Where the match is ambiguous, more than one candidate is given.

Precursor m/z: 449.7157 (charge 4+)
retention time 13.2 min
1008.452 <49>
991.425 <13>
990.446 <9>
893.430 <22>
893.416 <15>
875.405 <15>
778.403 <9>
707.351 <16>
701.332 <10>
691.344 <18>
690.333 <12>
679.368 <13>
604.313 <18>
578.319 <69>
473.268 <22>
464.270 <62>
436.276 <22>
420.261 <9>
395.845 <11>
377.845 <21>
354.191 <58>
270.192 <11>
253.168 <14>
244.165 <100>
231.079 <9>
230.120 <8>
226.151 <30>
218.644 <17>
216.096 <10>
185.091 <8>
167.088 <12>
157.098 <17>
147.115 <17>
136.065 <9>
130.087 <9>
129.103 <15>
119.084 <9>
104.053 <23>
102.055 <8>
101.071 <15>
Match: LRGHNEADDPSMTQPK
Assignment confidence: 0.99
Modifications: none; Formula: C73H118N24O27S; Theoretical neutral mass: 1794.8319 Da; Error: +1.0 ppm; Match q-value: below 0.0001; Species: Corynebacterium glutamicum; Observed mass: 1794.834 Da; Stretches of unproven order: L1-R2, G3-H4, T13-Q14
Peak labels:
  244.165 y2+
  578.319 b5+
  464.270 b4+
  1008.452 b9+
  104.053 imm M
  436.276 a4+
  473.268 y4+
  604.313 y5+
  691.344 y6+
  157.098 internal PS-CO
  147.115 y1+
  707.351 b6+
  129.103 y1-H2O+
  875.405 b8-H2O+
  101.071 imm Q
  893.416 b8+
  253.168 b2-NH3+
  991.425 b9-NH3+
  690.333 b6-NH3+
  270.192 b2+
  778.403 b7+
  990.446 b9-H2O+
  130.087 y1-NH3+
  102.055 imm E
  185.091 internal PS

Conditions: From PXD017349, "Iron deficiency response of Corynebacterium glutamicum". The material is from Corynebacterium glutamicum ATCC 13032. The sample: strain: ATCC 13032; genotype: wild type; material: cells; medium: glucose minimal medium; time: late exponential phase; treatment: regular iron; dose: 36 µM iron. The peptides come from proteins digested with trypsin. The instrument in this experiment was TripleTOF 6600.